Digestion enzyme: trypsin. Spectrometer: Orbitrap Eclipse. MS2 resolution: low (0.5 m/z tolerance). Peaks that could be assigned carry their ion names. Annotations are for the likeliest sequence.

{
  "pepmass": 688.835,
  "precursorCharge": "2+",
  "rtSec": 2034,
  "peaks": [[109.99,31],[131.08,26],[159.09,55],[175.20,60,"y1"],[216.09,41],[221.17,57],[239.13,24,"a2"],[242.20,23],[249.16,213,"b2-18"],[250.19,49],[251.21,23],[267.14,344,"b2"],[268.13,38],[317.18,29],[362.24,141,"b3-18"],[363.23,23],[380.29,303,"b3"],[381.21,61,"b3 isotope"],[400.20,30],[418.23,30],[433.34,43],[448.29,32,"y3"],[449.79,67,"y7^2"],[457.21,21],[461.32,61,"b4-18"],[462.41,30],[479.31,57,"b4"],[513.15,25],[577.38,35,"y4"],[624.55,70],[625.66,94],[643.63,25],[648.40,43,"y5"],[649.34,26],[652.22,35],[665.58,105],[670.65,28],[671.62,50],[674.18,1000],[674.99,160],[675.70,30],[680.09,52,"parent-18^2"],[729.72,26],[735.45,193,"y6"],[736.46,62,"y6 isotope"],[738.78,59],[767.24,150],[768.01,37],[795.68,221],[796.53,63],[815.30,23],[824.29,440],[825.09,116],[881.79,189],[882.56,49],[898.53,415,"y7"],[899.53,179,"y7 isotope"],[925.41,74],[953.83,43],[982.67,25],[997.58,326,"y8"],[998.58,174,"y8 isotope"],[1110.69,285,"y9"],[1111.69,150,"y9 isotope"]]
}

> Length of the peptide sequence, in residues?
Residue count: 11.

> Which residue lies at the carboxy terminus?
Arginine, symbol R.

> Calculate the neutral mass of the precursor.
From (m/z − 1.00728) × 2 we get 1375.655 Da.

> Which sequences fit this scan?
{"EHLVYSAEC[Carbamidomethyl]LR": 0.99}

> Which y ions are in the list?
y1, y3, y4, y5, y6, y7, y8 and y9.

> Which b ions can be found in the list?
b2, b3 and b4.